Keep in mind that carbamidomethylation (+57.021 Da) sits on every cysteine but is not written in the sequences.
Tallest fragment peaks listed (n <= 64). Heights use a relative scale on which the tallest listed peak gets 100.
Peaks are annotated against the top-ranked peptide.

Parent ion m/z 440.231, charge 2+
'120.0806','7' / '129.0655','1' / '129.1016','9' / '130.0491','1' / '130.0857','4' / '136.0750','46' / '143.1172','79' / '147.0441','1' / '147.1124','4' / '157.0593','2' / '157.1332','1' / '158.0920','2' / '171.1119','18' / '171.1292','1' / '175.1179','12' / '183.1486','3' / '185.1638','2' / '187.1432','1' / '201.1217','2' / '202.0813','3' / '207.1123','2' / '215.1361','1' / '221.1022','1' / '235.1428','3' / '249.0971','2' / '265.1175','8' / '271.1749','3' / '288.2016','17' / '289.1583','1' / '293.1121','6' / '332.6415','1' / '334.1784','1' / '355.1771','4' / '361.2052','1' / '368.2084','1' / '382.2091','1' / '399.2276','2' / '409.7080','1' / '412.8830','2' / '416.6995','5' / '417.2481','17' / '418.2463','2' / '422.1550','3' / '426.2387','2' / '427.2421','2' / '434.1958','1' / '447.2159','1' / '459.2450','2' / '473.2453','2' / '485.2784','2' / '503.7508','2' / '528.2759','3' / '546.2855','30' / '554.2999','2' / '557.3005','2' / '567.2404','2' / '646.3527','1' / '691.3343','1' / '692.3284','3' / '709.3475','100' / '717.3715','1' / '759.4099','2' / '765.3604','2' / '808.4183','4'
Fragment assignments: 175.1179 -> y1 +R | 288.2016 -> y2 +I | 417.2481 -> y3 +E | 546.2855 -> y4 +E | 709.3475 -> y5 +Y | 355.1771 -> y5^2 | 808.4183 -> y6 +V | 171.1119 -> b2 +AV | 334.1784 -> b3 +Y | 158.0920 -> y1-NH3 | 271.1749 -> y2-NH3 | 528.2759 -> y4-H2O | 691.3343 -> y5-H2O | 692.3284 -> y5-NH3 | 143.1172 -> a2 | 265.1175 -> internal YE-CO | 293.1121 -> internal YE | 422.1550 -> internal YEE | 136.0750 -> imm. Y
Best match: AVYEEIR
Confidence: 99%
Modified residues: none
Molecular formula: C39H62N10O13
Calculated monoisotopic mass: 878.4498 Da
Bond coverage: 6 of 6
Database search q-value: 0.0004
From protein: Protein zwilch homolog (zwl-1, Q95XP9)
Residues: 235-241
Organism: Caenorhabditis elegans
Order taken from the database: none

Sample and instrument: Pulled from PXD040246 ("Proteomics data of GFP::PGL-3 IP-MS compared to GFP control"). Sample source (organism): Caenorhabditis elegans. Proteins were proteolysed with trypsin. For these measurements the instrument was Orbitrap Exploris 480 and fragmentation was done by HCD.